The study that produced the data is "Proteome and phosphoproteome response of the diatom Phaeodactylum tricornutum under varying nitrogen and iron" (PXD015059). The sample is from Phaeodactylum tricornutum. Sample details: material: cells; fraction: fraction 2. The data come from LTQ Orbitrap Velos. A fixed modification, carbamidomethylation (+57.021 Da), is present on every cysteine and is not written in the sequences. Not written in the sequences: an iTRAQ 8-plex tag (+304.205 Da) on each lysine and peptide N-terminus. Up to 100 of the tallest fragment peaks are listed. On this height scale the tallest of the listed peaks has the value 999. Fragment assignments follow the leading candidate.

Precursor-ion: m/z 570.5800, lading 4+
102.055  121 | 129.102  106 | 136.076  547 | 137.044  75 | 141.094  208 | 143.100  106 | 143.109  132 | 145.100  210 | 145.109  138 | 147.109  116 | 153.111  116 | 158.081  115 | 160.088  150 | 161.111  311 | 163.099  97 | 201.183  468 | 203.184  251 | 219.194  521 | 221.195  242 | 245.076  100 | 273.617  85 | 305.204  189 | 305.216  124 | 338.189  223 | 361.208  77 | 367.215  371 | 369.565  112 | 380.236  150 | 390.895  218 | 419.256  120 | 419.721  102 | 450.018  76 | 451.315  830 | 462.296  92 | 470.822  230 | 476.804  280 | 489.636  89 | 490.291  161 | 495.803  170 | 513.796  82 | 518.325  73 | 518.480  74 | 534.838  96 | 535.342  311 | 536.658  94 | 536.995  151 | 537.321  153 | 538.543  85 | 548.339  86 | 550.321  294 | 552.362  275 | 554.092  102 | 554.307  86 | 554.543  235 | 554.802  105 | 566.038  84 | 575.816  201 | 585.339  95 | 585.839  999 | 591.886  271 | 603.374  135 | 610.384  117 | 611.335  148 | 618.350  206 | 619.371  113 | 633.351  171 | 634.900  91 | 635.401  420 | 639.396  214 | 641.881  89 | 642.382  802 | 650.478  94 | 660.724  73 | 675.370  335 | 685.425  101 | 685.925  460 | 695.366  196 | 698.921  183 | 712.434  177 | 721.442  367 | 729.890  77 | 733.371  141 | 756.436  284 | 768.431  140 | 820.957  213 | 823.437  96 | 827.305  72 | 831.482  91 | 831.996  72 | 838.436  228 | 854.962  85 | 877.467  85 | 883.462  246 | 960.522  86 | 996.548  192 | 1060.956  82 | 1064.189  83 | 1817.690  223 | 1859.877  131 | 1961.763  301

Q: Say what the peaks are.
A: 102.055 immonium E, 305.216 cleaved tag, 451.315 y1, 476.804 b3^2+, 535.342 y2-17, 550.321 b4^2+, 552.362 y2, 585.839 b5^2+, 639.396 y3, 642.382 b6^2+, 698.921 b7^2+, 756.436 b8^2+, 768.431 y4, 820.957 b9^2+, 883.462 y5, 996.548 y6

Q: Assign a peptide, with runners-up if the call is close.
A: TNKM(+15.99)AILDESTK (prob. 99%)

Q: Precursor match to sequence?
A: m/z (calc) = 570.5815; error = -2.7 ppm.

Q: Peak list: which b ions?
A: b3, b4, b5, b6, b7, b8 and b9.

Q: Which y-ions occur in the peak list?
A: y1, y2, y3, y4, y5 and y6.